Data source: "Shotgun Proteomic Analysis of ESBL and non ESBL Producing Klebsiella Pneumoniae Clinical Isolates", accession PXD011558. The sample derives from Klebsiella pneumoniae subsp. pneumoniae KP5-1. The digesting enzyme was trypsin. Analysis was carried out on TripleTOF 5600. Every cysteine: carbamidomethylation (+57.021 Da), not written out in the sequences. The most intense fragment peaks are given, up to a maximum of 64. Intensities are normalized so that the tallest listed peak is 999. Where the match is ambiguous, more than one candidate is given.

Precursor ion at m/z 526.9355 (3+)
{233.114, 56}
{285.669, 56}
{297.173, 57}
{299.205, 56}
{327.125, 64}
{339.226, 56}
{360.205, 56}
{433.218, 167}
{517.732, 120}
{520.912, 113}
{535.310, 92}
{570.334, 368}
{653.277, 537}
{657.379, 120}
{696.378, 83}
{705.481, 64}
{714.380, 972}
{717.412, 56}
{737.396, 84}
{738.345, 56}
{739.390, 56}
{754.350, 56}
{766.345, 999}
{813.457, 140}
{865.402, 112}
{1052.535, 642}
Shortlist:
1) THGEGGNLVGSPLQGR, 90%
Chemical formula: C65H107N23O23 | Monoisotopic mass: 1577.7910 Da | Mass error: -4.0 ppm | Intensity explained: 72% | Bond coverage: 7 of 15 | Measured neutral mass: 1577.785 Da | Order taken from the database: H2-N7, P12-L13, Q14-R16
Matched peaks: 360.205 y3 | 570.334 y5 | 285.669 y5++ | 657.379 y6 | 714.380 y7 | 813.457 y8 | 739.390 y15++ | 653.277 b7 | 327.125 b7++ | 766.345 b8 | 865.402 b9 | 433.218 b9++ | 696.378 y7-H2O | 738.345 a8